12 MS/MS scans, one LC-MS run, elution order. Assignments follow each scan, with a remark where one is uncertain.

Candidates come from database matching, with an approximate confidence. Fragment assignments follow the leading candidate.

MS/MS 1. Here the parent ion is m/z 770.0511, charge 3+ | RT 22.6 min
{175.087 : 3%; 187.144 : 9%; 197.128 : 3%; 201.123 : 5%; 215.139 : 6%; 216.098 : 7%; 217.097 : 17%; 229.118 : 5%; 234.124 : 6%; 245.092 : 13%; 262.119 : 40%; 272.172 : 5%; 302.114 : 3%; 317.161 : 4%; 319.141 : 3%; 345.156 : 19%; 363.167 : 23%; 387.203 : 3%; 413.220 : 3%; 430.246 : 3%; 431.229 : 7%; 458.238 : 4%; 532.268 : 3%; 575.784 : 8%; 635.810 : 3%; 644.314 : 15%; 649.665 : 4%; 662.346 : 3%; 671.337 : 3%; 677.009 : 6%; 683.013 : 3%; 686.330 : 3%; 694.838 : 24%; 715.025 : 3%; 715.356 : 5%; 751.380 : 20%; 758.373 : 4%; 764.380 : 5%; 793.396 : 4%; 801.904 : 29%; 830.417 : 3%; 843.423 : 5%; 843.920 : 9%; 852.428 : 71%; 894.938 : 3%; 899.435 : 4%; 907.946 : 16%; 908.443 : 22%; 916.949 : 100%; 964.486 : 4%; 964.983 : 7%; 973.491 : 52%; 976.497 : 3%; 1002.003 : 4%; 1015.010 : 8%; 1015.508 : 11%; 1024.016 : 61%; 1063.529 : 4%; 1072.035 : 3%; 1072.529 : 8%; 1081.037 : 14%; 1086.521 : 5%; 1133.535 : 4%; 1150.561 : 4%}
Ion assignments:
y2: 272.172
y9: 976.497
y10: 1063.529
y10++: 532.268
y11: 1150.561
y11++: 575.784
y12++: 644.314
y13++: 694.838
y14++: 751.380
y15++: 801.904
y16++: 852.428
y17++: 916.949
y18++: 973.491
y19++: 1024.016
y19+++: 683.013
y20++: 1081.037
b2: 262.119
b3: 363.167
y11-NH3: 1133.535
y15-NH3++: 793.396
y16-H2O++: 843.423
y16-NH3++: 843.920
y17-H2O++: 907.946
y17-NH3++: 908.443
y18-H2O++: 964.486
y18-NH3++: 964.983
y19-H2O++: 1015.010
y19-NH3++: 1015.508
y20-H2O++: 1072.035
y20-NH3++: 1072.529
b2-NH3: 245.092
b3-H2O: 345.156
b4-H2O: 458.238
b13-H2O++: 686.330
a2: 234.124
precursor-NH3+++: 764.380
TL-CO internal: 187.144
TL-H2O internal: 197.128
TL internal: 215.139
NT internal: 216.098
Suggested sequence: FNTLETTLTHSSGP(ox)ASYGRPR
ID confidence: medium, 70%
Neutral mass: 2307.131 Da

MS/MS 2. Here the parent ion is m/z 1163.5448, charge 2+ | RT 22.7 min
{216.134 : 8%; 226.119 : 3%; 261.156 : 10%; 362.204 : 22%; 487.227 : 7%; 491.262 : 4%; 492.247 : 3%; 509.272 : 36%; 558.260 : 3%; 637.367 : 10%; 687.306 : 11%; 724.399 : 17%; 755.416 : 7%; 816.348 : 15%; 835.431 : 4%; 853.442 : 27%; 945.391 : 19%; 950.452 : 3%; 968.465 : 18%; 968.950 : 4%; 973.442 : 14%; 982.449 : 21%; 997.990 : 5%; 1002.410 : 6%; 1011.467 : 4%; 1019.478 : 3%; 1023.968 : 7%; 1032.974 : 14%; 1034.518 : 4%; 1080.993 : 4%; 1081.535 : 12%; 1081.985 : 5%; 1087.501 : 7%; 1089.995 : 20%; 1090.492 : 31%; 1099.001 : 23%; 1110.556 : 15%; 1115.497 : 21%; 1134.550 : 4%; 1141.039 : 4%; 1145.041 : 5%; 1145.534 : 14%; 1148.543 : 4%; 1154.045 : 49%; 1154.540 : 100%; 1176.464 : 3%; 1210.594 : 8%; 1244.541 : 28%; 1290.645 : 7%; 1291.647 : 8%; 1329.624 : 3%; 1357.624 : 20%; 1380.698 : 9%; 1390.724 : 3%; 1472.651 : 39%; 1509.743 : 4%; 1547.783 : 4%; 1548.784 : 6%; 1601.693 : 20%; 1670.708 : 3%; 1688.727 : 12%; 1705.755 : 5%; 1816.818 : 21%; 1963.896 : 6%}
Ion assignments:
y2: 261.156
y3: 362.204
y4: 509.272
y5: 637.367
y6: 724.399
y7: 853.442
y8: 968.465
y10: 1210.594
y12: 1380.698
y13: 1509.743
y17++: 997.990
b5: 487.227
b6: 558.260
b7: 687.306
b8: 816.348
b9: 945.391
b10: 1002.410
b11: 1115.497
b12: 1244.541
b13: 1357.624
b14: 1472.651
b15: 1601.693
b16: 1688.727
b17: 1816.818
b18: 1963.896
b18++: 982.449
b19++: 1032.974
b20++: 1089.995
y4-H2O: 491.262
y4-NH3: 492.247
y7-H2O: 835.431
y8-H2O: 950.452
b16-H2O: 1670.708
b18-H2O++: 973.442
b19-H2O++: 1023.968
b20-H2O++: 1080.993
a11: 1087.501
a13: 1329.624
precursor-H2O++: 1154.045
precursor-NH3++: 1154.540
SK internal: 216.134
b20++ isotope: 1090.492
Suggested sequence: SGGERAEEEGIEIDESKFTNK via the M+1 peak
ID confidence: high, 99%
PTMs: none | Explained intensity: 82% | Neutral mass: 2325.075 Da (M+1 peak)

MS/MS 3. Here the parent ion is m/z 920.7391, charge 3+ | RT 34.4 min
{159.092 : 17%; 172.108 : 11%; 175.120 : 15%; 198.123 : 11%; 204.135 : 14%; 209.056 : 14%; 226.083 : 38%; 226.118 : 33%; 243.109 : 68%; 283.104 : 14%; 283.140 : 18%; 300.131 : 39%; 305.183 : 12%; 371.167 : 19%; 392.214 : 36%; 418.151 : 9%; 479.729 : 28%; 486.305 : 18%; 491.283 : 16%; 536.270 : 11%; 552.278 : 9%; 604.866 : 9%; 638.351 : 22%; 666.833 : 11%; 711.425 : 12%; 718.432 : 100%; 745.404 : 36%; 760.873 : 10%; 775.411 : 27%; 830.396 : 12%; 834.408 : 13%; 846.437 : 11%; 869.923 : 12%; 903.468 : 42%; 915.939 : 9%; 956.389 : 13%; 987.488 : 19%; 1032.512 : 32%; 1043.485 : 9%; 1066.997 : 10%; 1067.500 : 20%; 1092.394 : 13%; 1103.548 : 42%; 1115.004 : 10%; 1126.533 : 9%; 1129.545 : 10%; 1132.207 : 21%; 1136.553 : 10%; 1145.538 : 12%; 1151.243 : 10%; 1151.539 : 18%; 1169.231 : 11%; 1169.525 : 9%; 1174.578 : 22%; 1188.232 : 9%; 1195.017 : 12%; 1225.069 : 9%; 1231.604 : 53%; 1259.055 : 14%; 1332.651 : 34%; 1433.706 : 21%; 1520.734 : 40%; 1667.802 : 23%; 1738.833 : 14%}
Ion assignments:
y2: 204.135
y3: 305.183
y4: 392.214
y5: 491.283
y6: 638.351
y7: 775.411
y9: 903.468
y10: 1032.512
y11: 1103.548
y11++: 552.278
y12: 1174.578
y13: 1231.604
y14: 1332.651
y14++: 666.833
y15: 1433.706
y16: 1520.734
y16++: 760.873
y17: 1667.802
y17++: 834.408
y18: 1738.833
y18++: 869.923
y22++: 1115.004
y23++: 1195.017
y25++: 1259.055
b2: 243.109
b3: 300.131
b4: 371.167
b10: 1092.394
b2-NH3: 226.083
b3-NH3: 283.104
C(cam)WA internal: 418.151
immonium W: 159.092
Suggested sequence: NQGAC(cam)GSC(cam)WAFSTTGAAEGAHFVSTGK via the M+1 peak
ID confidence: high, 99%
PTMs: carbamidomethylation on C5 and carbamidomethylation on C8 | Explained intensity: 58% | Neutral mass: 2759.195 Da (M+1 peak)

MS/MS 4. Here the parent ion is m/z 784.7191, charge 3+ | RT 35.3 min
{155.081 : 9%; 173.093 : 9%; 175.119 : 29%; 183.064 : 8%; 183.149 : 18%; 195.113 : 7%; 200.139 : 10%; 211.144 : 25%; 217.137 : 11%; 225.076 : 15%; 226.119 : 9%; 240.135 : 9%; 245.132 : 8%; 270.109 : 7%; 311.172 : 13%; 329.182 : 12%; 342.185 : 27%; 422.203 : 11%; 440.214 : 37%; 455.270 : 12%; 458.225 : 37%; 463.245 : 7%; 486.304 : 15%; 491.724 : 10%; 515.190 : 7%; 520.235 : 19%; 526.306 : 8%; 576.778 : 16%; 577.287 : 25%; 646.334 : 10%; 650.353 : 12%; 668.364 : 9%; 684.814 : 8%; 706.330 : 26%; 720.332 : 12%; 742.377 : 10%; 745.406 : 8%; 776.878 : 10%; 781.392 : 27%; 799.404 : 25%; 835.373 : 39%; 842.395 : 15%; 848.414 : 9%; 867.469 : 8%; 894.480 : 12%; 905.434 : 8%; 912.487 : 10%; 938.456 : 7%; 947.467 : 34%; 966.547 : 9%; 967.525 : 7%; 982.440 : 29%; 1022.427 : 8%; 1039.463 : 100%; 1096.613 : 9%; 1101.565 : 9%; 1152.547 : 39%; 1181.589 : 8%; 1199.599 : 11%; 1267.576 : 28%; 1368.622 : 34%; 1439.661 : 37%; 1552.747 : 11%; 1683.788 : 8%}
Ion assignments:
y1: 175.119
y3: 463.245
y4: 577.287
y5: 706.330
y6: 835.373
y7: 982.440
y7++: 491.724
y8: 1039.463
y8++: 520.235
y9: 1152.547
y9++: 576.778
y10: 1267.576
y11: 1368.622
y11++: 684.814
y12: 1439.661
y12++: 720.332
y13: 1552.747
y13++: 776.878
y14: 1683.788
y14++: 842.395
y16++: 947.467
b3: 329.182
b4: 458.225
b6: 668.364
b7: 799.404
b8: 912.487
b11: 1199.599
y16-H2O++: 938.456
b3-H2O: 311.172
b4-H2O: 440.214
b6-H2O: 650.353
b7-H2O: 781.392
b8-H2O: 894.480
b11-H2O: 1181.589
a2: 173.093
PI-CO internal: 183.149
AK internal: 200.139
PI internal: 211.144
IM-CO internal: 217.137
IM internal: 245.132
PIM internal: 342.185
PIMI internal: 455.270
PIMIA internal: 526.306
Suggested sequence: EAKEPIMIATDLGFEENC(cam)KR via the M+1 peak
ID confidence: high, 99%
PTMs: carbamidomethylation on C18 | Explained intensity: 82% | Neutral mass: 2351.135 Da (M+1 peak)

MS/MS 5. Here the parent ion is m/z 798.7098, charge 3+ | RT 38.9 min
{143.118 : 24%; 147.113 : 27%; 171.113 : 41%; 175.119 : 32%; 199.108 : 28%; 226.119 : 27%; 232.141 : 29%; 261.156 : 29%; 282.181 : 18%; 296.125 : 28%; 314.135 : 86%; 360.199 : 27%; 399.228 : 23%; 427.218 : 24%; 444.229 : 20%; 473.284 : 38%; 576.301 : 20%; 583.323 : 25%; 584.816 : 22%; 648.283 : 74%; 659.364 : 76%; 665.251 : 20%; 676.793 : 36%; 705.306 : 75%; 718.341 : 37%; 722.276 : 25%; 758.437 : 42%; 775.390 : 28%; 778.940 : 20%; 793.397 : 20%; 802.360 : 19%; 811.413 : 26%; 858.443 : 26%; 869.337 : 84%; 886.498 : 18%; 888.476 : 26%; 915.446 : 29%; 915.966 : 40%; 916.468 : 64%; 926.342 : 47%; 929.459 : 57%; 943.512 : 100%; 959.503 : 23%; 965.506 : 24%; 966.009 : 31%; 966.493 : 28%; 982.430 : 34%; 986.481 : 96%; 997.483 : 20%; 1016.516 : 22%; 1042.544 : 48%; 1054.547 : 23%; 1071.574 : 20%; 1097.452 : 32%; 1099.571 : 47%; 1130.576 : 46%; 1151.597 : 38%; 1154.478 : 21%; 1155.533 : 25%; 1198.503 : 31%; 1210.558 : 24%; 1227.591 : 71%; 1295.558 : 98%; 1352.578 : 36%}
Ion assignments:
y1: 147.113
y5: 665.251
y7: 869.337
y8: 982.430
y9: 1097.452
y10: 1198.503
y11: 1295.558
y11++: 648.283
b6: 705.306
b7: 802.360
b8: 915.446
b9: 986.481
b10: 1099.571
a10: 1071.574
PIA internal: 282.181
PTD-H2O internal: 296.125
PTD internal: 314.135
IPTD internal: 427.218
Suggested sequence: TSDSK(cam)EPIAIPTDLGFDENC(cam)K
ID confidence: very low, 35%
Competing matches: (cam)-TSDSKEPIAIPTDLGFDENC(cam)K, very low, 25%; TSDSKE(cam)PIAIPTDLGFDENC(cam)K, very low, 5%; TSD(cam)SKEPIAIPTDLGFDENC(cam)K, very low, 5%
The fragments leave the site open.
Neutral mass: 2393.108 Da

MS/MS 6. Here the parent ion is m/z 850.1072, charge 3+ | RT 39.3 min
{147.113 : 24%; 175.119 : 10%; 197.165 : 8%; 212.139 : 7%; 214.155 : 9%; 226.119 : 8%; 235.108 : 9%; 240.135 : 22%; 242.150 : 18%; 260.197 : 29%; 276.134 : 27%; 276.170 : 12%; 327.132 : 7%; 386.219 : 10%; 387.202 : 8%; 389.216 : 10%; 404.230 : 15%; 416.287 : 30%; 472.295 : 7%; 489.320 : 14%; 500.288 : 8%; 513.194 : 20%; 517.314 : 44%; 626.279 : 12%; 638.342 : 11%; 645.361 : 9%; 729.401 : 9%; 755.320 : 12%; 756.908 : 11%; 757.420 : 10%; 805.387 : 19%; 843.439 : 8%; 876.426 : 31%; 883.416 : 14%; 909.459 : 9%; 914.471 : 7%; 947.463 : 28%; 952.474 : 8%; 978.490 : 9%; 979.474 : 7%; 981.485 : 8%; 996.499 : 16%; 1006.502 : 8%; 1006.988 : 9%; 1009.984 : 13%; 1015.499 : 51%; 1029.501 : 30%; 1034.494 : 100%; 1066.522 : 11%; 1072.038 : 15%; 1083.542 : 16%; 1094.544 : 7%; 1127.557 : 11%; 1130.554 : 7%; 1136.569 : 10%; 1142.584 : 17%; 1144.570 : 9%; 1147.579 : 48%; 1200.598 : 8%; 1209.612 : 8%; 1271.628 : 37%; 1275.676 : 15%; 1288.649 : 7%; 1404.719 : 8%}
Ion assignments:
y1: 147.113
y2: 260.197
y4: 416.287
y6: 645.361
y7: 805.387
y8: 876.426
y9: 947.463
y10: 1034.494
y11: 1147.579
y12: 1275.676
y12++: 638.342
y13: 1404.719
y17++: 909.459
y19++: 1015.499
y20++: 1072.038
y22++: 1209.612
b2: 276.170
b3: 404.230
b4: 517.314
b6: 729.401
b7: 843.439
b8: 914.471
b9: 1029.501
b10: 1142.584
b11: 1271.628
b13++: 756.908
b22++: 1200.598
y11-NH3: 1130.554
y19-H2O++: 1006.502
y19-NH3++: 1006.988
y21-NH3++: 1127.557
b3-H2O: 386.219
b3-NH3: 387.202
b4-NH3: 500.288
a4: 489.320
QL-CO internal: 214.155
QL internal: 242.150
FQ internal: 276.134
PDN internal: 327.132
FQL internal: 389.216
PDNAD internal: 513.194
PDNADL internal: 626.279
Suggested sequence: KFQLPDNADLEKISAAC(cam)NDGVLK via the M+2 peak
ID confidence: high, 99%
PTMs: carbamidomethylation on C17 | Explained intensity: 78% | Neutral mass: 2547.300 Da (M+2 peak)

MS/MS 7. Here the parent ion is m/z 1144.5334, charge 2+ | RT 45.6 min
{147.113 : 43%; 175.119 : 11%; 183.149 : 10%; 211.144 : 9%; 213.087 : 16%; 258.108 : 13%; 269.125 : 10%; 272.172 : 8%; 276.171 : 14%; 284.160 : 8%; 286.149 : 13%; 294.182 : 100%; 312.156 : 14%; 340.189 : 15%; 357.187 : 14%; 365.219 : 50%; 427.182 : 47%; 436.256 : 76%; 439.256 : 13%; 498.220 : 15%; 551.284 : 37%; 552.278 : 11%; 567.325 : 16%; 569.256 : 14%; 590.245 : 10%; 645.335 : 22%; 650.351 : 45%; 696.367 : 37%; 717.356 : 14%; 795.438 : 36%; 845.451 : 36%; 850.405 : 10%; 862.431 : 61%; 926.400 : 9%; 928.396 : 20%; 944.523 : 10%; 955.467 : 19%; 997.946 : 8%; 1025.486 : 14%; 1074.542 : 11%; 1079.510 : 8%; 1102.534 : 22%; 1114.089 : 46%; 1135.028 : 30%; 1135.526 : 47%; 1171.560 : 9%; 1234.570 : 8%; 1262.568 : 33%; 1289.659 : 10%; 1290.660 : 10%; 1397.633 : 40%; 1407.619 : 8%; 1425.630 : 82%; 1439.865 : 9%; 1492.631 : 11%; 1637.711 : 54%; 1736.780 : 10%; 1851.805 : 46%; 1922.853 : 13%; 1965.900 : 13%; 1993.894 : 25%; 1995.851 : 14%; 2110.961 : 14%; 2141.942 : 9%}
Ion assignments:
y1: 147.113
y2: 294.182
y3: 365.219
y4: 436.256
y5: 551.284
y6: 650.351
y8: 862.431
y9: 1025.486
y12: 1492.631
y18++: 1079.510
b2: 286.149
b3: 357.187
b5: 567.325
b6: 696.367
b7: 795.438
b8: 955.467
b9: 1102.534
b10: 1262.568
b11: 1425.630
b13: 1637.711
b14: 1736.780
b15: 1851.805
b15++: 926.400
b16: 1922.853
b17: 1993.894
y2-H2O: 276.171
b2-NH3: 269.125
b11-H2O: 1407.619
a9: 1074.542
a10: 1234.570
a11: 1397.633
precursor-H2O++: 1135.028
precursor-NH3++: 1135.526
PI-CO internal: 183.149
PI internal: 211.144
PD internal: 213.087
DAA internal: 258.108
PDV internal: 312.156
PIE internal: 340.189
PDVD internal: 427.182
PIEV internal: 439.256
PDVDA internal: 498.220
PDVDAA internal: 569.256
Suggested sequence: ERAPIEVC(cam)FC(cam)YPDVDAAFK via the M+1 peak
ID confidence: high, 99%
PTMs: carbamidomethylation on C8 and carbamidomethylation on C10 | Explained intensity: 80% | Neutral mass: 2287.052 Da (M+1 peak)

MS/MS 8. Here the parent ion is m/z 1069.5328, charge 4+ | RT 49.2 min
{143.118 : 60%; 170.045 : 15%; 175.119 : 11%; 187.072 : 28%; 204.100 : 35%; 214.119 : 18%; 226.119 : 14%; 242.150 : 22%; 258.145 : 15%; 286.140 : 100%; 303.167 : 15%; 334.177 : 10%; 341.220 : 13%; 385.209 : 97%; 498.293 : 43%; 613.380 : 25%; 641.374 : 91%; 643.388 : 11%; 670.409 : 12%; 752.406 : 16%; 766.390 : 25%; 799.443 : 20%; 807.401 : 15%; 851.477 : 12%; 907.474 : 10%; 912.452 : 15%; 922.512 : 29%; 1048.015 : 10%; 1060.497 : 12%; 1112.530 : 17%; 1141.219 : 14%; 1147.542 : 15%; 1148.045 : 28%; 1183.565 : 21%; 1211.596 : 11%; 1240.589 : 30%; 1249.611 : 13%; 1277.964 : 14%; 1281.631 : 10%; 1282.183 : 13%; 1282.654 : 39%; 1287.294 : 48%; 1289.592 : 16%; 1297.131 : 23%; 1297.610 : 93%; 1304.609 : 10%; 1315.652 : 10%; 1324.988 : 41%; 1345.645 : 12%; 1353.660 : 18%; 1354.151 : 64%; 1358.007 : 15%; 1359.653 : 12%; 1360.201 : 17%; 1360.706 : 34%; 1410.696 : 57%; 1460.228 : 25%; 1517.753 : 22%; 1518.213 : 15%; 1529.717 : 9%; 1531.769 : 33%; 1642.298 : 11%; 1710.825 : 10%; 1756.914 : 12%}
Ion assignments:
y2: 204.100
y3: 303.167
y7: 643.388
b7: 752.406
b8: 851.477
b9: 922.512
b23++: 1304.609
b29++: 1642.298
b30++: 1710.825
y2-NH3: 187.072
y3-NH3: 286.140
Suggested sequence: RAAQPVEVAPSYVFLAC(cam)NHC(cam)SSYYTGQILHPNGGLIVNA via the M+1 peak
ID confidence: very low, 35%
Competing matches: RAAQPVEVAPSYVFLAC(cam)NHC(cam)SSYYTGQILHPN(deam)GGLIVNA, very low, 25%
Deamidation and a 13C precursor both add about 1 Da.
Neutral mass: 4274.102 Da (M+1 peak)

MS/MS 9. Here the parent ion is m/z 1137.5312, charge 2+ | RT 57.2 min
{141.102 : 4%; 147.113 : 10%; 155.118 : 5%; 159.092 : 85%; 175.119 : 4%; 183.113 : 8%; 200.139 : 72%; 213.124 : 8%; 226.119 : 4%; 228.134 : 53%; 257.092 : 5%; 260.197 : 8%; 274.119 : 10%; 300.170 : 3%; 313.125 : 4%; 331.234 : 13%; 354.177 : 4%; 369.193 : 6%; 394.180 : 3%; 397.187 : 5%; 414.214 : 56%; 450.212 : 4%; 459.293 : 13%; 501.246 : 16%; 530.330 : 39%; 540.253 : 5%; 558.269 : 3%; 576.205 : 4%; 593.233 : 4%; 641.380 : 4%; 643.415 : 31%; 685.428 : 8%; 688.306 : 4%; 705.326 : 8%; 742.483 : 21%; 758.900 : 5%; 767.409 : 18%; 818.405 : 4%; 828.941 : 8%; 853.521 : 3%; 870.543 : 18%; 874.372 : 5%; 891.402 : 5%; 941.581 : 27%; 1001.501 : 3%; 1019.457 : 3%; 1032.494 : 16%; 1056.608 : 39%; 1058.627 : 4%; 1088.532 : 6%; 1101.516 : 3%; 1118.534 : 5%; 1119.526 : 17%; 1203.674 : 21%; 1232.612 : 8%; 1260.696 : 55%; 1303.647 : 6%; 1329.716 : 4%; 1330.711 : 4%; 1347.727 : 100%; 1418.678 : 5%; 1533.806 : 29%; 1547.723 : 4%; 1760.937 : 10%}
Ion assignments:
y1: 175.119
y8: 1032.494
y9: 1119.526
y10: 1232.612
y11: 1303.647
y12: 1418.678
y13: 1547.723
b3: 394.180
y9-H2O: 1101.516
immonium W: 159.092
Suggested sequence: VFM(ox)ADFEDALSPSWENLMR
ID confidence: medium, 80%
Neutral mass: 2273.048 Da

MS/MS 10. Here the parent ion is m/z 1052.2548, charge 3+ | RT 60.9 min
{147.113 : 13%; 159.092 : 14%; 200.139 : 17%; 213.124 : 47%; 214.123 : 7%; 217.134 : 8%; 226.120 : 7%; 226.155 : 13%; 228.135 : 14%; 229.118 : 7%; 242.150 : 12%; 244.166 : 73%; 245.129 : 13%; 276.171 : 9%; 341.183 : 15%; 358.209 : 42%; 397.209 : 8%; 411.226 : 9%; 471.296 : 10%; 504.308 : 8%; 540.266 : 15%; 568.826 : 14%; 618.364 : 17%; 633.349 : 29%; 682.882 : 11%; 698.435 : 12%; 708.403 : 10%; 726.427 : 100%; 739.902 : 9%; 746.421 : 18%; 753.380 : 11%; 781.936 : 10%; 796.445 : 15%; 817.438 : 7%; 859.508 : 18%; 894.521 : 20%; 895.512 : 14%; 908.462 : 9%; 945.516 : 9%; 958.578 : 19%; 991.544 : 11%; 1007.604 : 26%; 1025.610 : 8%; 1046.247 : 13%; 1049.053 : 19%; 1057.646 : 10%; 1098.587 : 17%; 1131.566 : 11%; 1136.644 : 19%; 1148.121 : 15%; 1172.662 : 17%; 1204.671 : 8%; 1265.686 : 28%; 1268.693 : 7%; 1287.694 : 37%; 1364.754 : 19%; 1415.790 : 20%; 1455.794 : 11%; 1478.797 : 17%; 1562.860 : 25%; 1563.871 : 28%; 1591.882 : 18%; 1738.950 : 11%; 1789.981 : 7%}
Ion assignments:
y1: 147.113
y2: 244.166
y3: 358.209
y4: 471.296
y5: 618.364
y6: 746.421
y7: 859.508
y8: 958.578
y9: 1057.646
y10: 1172.662
y11: 1287.694
y12: 1415.790
y12++: 708.403
y13: 1562.860
y13++: 781.936
y15: 1789.981
b7: 726.427
b9: 894.521
b10: 1007.604
b10++: 504.308
b11: 1136.644
b11++: 568.826
b12: 1265.686
b12++: 633.349
b13: 1364.754
b13++: 682.882
b14: 1478.797
b14++: 739.902
b15: 1591.882
b15++: 796.445
b16: 1738.950
b18++: 991.544
b19++: 1049.053
b20++: 1098.587
b21++: 1148.121
b22++: 1204.671
b23++: 1268.693
b26++: 1455.794
y2-H2O: 226.155
y3-NH3: 341.183
a7: 698.435
precursor-NH3+++: 1046.247
NI-CO internal: 200.139
NI internal: 228.135
EV internal: 229.118
IQ internal: 242.150
FK internal: 276.171
PAIE internal: 411.226
PAIEE internal: 540.266
y13 isotope: 1563.871
Suggested sequence: RVGVNSIPAIEEVNIFKDDVVIQFINPK via the M+1 peak
ID confidence: fairly high, 90%
PTMs: none | Explained intensity: 84% | Neutral mass: 3153.743 Da (M+1 peak)

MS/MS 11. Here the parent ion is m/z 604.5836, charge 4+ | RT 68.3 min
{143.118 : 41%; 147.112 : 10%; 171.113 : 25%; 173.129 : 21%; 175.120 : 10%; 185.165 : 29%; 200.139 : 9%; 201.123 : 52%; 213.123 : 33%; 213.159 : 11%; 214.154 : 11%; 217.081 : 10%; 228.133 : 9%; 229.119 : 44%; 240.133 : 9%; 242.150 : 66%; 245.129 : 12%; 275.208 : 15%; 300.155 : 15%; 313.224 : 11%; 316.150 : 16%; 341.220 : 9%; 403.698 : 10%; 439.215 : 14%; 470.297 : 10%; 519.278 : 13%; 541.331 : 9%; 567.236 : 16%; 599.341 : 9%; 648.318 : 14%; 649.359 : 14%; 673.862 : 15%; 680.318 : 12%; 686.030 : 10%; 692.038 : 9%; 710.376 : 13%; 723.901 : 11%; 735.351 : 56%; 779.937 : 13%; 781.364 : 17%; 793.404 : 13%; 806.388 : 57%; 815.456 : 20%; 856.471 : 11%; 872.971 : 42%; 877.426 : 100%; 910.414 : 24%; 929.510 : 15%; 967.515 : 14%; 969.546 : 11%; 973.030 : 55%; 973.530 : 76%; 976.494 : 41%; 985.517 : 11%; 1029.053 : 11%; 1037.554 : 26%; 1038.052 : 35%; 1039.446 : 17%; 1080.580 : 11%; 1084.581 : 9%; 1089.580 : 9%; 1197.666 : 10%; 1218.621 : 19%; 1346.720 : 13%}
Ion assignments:
y1: 147.112
y2: 275.208
y4: 519.278
y5: 648.318
y6: 735.351
y7: 806.388
y7++: 403.698
y8: 877.426
y8++: 439.215
y9: 976.494
y10: 1089.580
y11: 1218.621
y12: 1346.720
y12++: 673.862
y14++: 779.937
y15++: 815.456
y16++: 872.971
y17++: 929.510
y18++: 973.030
y19++: 1037.554
y19+++: 692.038
b3: 242.150
b4: 341.220
y5-NH3++: 316.150
a3: 214.154
a4: 313.224
GI-CO internal: 143.118
GI internal: 171.113
SL-CO internal: 173.129
IV-CO internal: 185.165
SL internal: 201.123
IV internal: 213.159
ES internal: 217.081
VE internal: 229.119
LDA internal: 300.155
LVKE internal: 470.297
y18++ isotope: 973.530
y19++ isotope: 1038.052
Suggested sequence: AGIVESLDALVKELVAASEDEKK via the M+1 peak
ID confidence: high, 99%
PTMs: none | Explained intensity: 76% | Neutral mass: 2414.305 Da (M+1 peak)

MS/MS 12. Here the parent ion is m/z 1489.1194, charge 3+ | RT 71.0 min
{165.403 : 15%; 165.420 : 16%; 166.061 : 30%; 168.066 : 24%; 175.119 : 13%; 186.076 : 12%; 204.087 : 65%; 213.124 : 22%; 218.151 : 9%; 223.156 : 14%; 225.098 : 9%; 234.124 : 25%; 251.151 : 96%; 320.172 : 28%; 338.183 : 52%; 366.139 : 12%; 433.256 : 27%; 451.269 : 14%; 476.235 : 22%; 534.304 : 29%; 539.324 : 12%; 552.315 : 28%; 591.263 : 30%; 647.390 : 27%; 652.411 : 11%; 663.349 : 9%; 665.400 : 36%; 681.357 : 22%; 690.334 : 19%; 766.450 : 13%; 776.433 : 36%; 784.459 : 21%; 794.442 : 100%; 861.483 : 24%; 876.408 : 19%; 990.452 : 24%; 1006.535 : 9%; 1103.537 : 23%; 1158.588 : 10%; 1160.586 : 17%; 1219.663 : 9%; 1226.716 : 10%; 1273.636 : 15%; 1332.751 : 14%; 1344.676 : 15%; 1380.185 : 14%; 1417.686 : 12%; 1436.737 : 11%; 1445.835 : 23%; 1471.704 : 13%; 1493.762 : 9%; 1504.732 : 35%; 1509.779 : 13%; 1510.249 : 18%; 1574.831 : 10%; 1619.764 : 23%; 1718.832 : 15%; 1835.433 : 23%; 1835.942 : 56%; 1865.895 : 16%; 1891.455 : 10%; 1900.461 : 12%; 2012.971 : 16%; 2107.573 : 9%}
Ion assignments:
y2: 218.151
y4: 476.235
y5: 591.263
y6: 690.334
y7: 876.408
y8: 990.452
y9: 1103.537
y11: 1273.636
y13: 1417.686
y14: 1504.732
y15: 1619.764
y16: 1718.832
y17: 1865.895
y18: 2012.971
y33++: 1835.433
b2: 251.151
b3: 338.183
b4: 451.269
b5: 552.315
b6: 665.400
b7: 794.442
b11: 1219.663
b12: 1332.751
b13: 1445.835
y34-NH3++: 1891.455
b3-H2O: 320.172
b4-H2O: 433.256
b5-H2O: 534.304
b6-H2O: 647.390
b7-H2O: 776.433
a2: 223.156
a7: 766.450
HS internal: 225.098
y33++ isotope: 1835.942
Suggested sequence: IHSITLEPNTILLPLLLHSDMVFFVDSGSGILNWVDEEAK via the M+2 peak
ID confidence: high, 99%
PTMs: none | Explained intensity: 65% | Neutral mass: 4464.336 Da (M+2 peak)

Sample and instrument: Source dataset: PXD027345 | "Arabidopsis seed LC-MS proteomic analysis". This one is from Arabidopsis thaliana. Freeze-dried seeds extracted in Tris/sucrose/KCl/MgCl2 buffer with cycloheximide and chloramphenicol; chloroform/methanol precipitation; tryptic digest; Oasis HLB SPE cleanup; nanoAcquity 2-D UPLC coupled to Q Exactive HF. Recorded for this sample: strain: Columbia-0; material: germinating seeds; genotype: wild type; extract: total protein, chloroform/methanol precipitation, tryptic digest. Protease used: trypsin. Fragmentation: HCD; instrument: Q Exactive HF.